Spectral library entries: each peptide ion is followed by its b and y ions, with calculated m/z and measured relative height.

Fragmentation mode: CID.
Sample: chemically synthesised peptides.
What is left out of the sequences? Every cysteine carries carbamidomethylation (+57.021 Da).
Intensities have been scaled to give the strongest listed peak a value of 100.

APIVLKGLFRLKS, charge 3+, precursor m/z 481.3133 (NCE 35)
169.097: 8 "b2"
282.181: 5 "b3"
381.250: 5 "b4"
382.245: 3 "y6^2"
410.756: 11 "y7^2"
474.803: 5 "y8^2"
494.334: 3 "b5"
531.345: 24 "y9^2"
580.879: 61 "y10^2"
637.421: 100 "y11^2"
650.398: 5 "y5"
668.945: 32 "b12^2"
685.948: 18 "y12^2"
820.504: 8 "y7"

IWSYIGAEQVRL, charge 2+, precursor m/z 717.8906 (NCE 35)
288.203: 13 "y2"
300.171: 16 "b2"
387.271: 21 "y3"
443.261: 2 "y8^2"
515.330: 15 "y4"
550.266: 11 "b4"
568.309: 3 "y10^2"
644.373: 22 "y5"
652.343: 53 "b11^2"
661.349: 18 "y11^2"
663.350: 22 "b5"
772.431: 100 "y7"
791.409: 7 "b7"
885.515: 31 "y8"
920.451: 6 "b8"
1048.510: 18 "b9"
1135.611: 57 "y10"
1147.578: 16 "b10"

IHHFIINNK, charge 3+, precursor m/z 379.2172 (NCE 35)
147.113: 2 "y1"
194.608: 1 "b3^2"
244.645: 5 "y4^2"
251.150: 7 "b2"
261.156: 9 "y2"
268.142: 5 "b4^2"
301.187: 5 "y5^2"
324.684: 49 "b5^2"
375.199: 1 "y3"
388.209: 20 "b3"
438.248: 6 "b7^2"
443.251: 19 "y7^2"
488.283: 95 "y4"
495.269: 7 "b8^2"
511.780: 100 "y8^2"
535.278: 21 "b4"
601.367: 10 "y5"
648.362: 10 "b5"
748.435: 4 "y6"
761.446: 2 "b6"

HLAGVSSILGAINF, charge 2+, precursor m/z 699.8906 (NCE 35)
251.150: 2 "b2"
280.129: 32 "y2"
322.187: 1 "b3"
326.674: 1 "b7^2"
379.209: 2 "b4"
393.213: 21 "y3"
439.758: 2 "b9^2"
464.250: 6 "y4"
468.269: 8 "b10^2"
478.277: 18 "b5"
503.788: 53 "b11^2"
521.272: 24 "y5"
560.330: 41 "b12^2"
565.309: 8 "b6"
617.351: 66 "b13^2"
634.356: 43 "y6"
652.341: 5 "b7"
747.440: 11 "y7"
765.425: 33 "b8"
834.472: 6 "y8"
878.509: 62 "b9"
921.504: 14 "y9"
935.531: 15 "b10"
1006.568: 76 "b11"
1020.572: 2 "y10"
1077.594: 3 "y11"
1119.652: 100 "b12"
1233.695: 4 "b13"

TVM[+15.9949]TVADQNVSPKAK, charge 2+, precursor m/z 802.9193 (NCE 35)
346.245: 2 "y3"
348.159: 9 "b3"
372.224: 2 "y7^2"
436.253: 6 "y8^2"
443.298: 28 "y4"
449.206: 7 "b4"
529.285: 2 "y10^2"
530.330: 48 "y5"
548.275: 12 "b5"
578.820: 2 "y11^2"
619.312: 5 "b6"
629.398: 15 "y6"
694.348: 7 "b13^2"
702.861: 42 "y13^2"
729.867: 3 "b14^2"
734.339: 15 "b7"
743.441: 16 "y7"
752.395: 7 "y14^2"
862.398: 3 "b8"
871.500: 38 "y8"
976.440: 8 "b9"
986.527: 31 "y9"
1057.564: 100 "y10"
1075.509: 14 "b10"
1156.632: 12 "y11"
1162.541: 7 "b11"
1257.680: 14 "y12"
1404.715: 2 "y13"
1458.726: 3 "b14"

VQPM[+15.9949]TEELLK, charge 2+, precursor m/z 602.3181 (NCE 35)
228.134: 20 "b2"
488.755: 81 "y8^2"
552.784: 2 "y9^2"
976.502: 100 "y8"
1057.523: 2 "b9"

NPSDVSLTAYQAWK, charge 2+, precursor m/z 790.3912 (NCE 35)
299.135: 2 "b3"
333.192: 10 "y2"
404.229: 13 "y3"
414.162: 17 "b4"
513.230: 25 "b5"
532.288: 18 "y4"
583.814: 6 "y10^2"
600.262: 12 "b6"
684.843: 2 "y12^2"
695.351: 57 "y5"
713.346: 15 "b7"
733.370: 45 "y13^2"
766.388: 51 "y6"
814.394: 11 "b8"
867.436: 98 "y7"
885.431: 11 "b9"
980.520: 34 "y8"
1048.495: 11 "b10"
1067.552: 100 "y9"
1166.620: 27 "y10"
1176.553: 8 "b11"
1247.590: 11 "b12"
1281.647: 25 "y11"
1368.679: 8 "y12"
1433.670: 9 "b13"